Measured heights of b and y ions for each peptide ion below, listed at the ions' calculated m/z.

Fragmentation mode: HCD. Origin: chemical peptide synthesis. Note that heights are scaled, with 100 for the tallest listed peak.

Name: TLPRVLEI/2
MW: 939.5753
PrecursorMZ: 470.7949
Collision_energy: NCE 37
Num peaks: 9
132.102 11 y(1)
215.139 9 b(2)
284.184 2 b(5)++
468.293 4 b(4)
567.361 13 b(5)
629.398 2 y(5)
680.445 4 b(6)
726.451 100 y(6)
809.488 5 b(7)

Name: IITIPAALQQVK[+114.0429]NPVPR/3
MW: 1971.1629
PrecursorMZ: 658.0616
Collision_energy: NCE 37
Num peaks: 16
175.119 28 y(1)
186.124 5 y(3)++
227.175 100 b(2)
272.172 81 y(2)
328.223 61 b(3)
468.293 74 y(4)
582.336 72 y(5)
766.439 37 y(13)++
824.474 95 y(6)
923.542 60 y(7)
1051.601 84 y(8)
1179.659 82 y(9)
1292.743 35 y(10)
1363.781 27 y(11)
1434.818 11 y(12)
1531.870 23 y(13)

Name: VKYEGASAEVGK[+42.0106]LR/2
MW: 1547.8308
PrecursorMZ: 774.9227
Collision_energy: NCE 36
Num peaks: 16
175.119 17 y(1)
228.171 21 b(2)
288.203 3 y(2)
391.234 14 b(3)
458.309 2 y(3)
515.330 18 y(4)
614.398 22 y(5)
648.335 2 b(6)
725.388 12 y(13)++
743.441 13 y(6)
814.478 20 y(7)
901.510 46 y(8)
972.547 20 y(9)
1029.569 95 y(10)
1158.611 71 y(11)
1321.675 100 y(12)

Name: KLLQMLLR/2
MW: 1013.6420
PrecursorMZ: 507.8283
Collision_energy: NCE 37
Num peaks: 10
175.119 34 y(1)
242.186 6 b(2)
288.203 7 y(2)
355.270 5 b(3)
401.287 7 y(3)
532.328 23 y(4)
614.369 3 b(5)
660.386 37 y(5)
773.470 100 y(6)
886.554 59 y(7)

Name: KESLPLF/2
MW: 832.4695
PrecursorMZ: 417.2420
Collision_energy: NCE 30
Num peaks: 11
166.086 100 y(1)
258.145 8 b(2)
278.160 6 b(5)++
279.170 7 y(2)
334.703 2 b(6)++
345.177 1 b(3)
376.223 7 y(3)
458.261 66 b(4)
555.314 22 b(5)
668.398 36 b(6)
705.382 2 y(6)

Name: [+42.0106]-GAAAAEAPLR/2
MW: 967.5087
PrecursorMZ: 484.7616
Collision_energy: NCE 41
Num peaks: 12
171.076 100 b(2)
175.119 44 y(1)
242.114 96 b(3)
288.203 5 y(2)
313.151 32 b(4)
384.188 5 b(5)
385.256 27 y(3)
456.293 71 y(4)
585.336 36 y(5)
656.373 58 y(6)
727.410 46 y(7)
798.447 6 y(8)

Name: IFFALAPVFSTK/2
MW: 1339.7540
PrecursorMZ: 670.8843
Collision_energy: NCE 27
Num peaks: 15
261.160 59 b(2)
335.193 5 y(3)
339.695 3 y(6)++
408.228 24 b(3)
479.265 23 b(4)
482.261 7 y(4)
540.808 5 y(10)++
592.349 6 b(5)
663.386 5 b(6)
678.382 69 y(6)
749.419 70 y(7)
862.503 59 y(8)
933.540 57 y(9)
1080.609 100 y(10)
1227.677 7 y(11)

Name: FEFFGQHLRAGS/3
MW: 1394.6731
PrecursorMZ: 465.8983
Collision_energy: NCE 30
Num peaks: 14
106.050 11 y(1)
277.118 55 b(2)
320.680 19 y(6)++
390.210 26 y(4)
413.220 39 y(8)++
424.187 4 b(3)
486.754 80 y(9)++
503.294 42 y(5)
560.288 100 y(10)++
624.810 25 y(11)++
640.353 50 y(6)
768.411 8 y(7)
825.433 58 y(8)
972.501 14 y(9)

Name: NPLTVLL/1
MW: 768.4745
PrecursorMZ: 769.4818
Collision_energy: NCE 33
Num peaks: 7
212.103 48 b(2)
245.186 11 y(2)
325.187 100 b(3)
426.235 74 b(4)
525.303 20 b(5)
638.387 20 b(6)
655.439 9 y(6)

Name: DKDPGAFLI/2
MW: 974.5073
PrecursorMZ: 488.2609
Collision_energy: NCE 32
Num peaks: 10
132.102 48 y(1)
244.129 9 b(2)
245.186 26 y(2)
359.156 15 b(3)
366.172 2 b(7)++
456.209 1 b(4)
513.230 4 b(5)
584.267 50 b(6)
731.336 100 b(7)
844.420 22 b(8)

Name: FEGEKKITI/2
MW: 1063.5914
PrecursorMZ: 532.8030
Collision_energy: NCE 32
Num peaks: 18
132.102 34 y(1)
233.150 84 y(2)
277.118 90 b(2)
334.140 12 b(3)
394.747 50 y(7)++
416.732 6 b(7)++
459.269 40 y(8)++
463.182 14 b(4)
467.256 25 b(8)++
474.329 27 y(4)
591.277 8 b(5)
602.424 28 y(5)
719.372 34 b(6)
731.466 7 y(6)
788.488 100 y(7)
832.456 51 b(7)
917.530 21 y(8)
933.504 13 b(8)